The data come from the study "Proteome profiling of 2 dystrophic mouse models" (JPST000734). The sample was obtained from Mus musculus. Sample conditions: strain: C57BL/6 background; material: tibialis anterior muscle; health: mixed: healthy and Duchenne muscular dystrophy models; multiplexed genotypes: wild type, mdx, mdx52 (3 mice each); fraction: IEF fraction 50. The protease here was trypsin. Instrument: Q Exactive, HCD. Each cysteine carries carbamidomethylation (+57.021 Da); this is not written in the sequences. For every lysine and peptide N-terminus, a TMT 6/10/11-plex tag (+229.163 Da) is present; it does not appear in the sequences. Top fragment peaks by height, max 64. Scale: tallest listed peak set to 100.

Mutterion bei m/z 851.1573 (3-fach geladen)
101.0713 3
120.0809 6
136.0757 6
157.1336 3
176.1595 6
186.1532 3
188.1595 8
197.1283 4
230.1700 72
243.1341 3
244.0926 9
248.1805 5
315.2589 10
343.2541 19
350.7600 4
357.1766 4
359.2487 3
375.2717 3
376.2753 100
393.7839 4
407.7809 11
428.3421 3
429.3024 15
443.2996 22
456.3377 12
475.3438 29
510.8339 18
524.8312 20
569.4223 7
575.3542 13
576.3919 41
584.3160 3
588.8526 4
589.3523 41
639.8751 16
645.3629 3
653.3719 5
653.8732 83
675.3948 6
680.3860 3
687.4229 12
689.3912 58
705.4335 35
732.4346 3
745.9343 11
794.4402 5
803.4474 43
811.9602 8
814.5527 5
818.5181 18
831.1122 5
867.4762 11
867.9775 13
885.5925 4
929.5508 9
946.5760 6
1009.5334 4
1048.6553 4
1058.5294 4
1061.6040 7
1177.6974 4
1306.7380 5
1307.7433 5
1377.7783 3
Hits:
#1 LKNAYEEALDQLETVK 99%
Modifications: only the fixed ones
Elemental formula: C106[13C]12H194N23[15N]3O35
Theoretical neutral mass: 2550.4514 Da
Intensity explained: 82%
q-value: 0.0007
Protein: Myosin-3 (Myh3, P13541)
Protein positions: 1485-1500
Protein's organism: Mus musculus
Assignments:
376.2753: y1
475.3438: y2
576.3919: y3
705.4335: y4
818.5181: y5
946.5760: y6
1061.6040: y7
343.2541: b1
350.7600: b2++
814.5527: b3
407.7809: b3++
885.5925: b4
443.2996: b4++
1048.6553: b5
524.8312: b5++
1177.6974: b6
589.3523: b6++
1306.7380: b7
653.8732: b7++
1377.7783: b8
689.3912: b8++
745.9343: b9++
803.4474: b10++
867.4762: b11++
359.2487: y1-NH3
687.4229: y4-H2O
929.5508: y6-NH3
645.3629: b7-NH3++
680.3860: b8-H2O++
794.4402: b10-H2O++
315.2589: a1
243.1341: internal LE
244.0926: internal DQ
357.1766: internal LDQ
101.0713: imm(Q)
136.0757: imm(Y)
230.1700: whole tag
867.9775: b11++ isotope
1307.7433: b7 isotope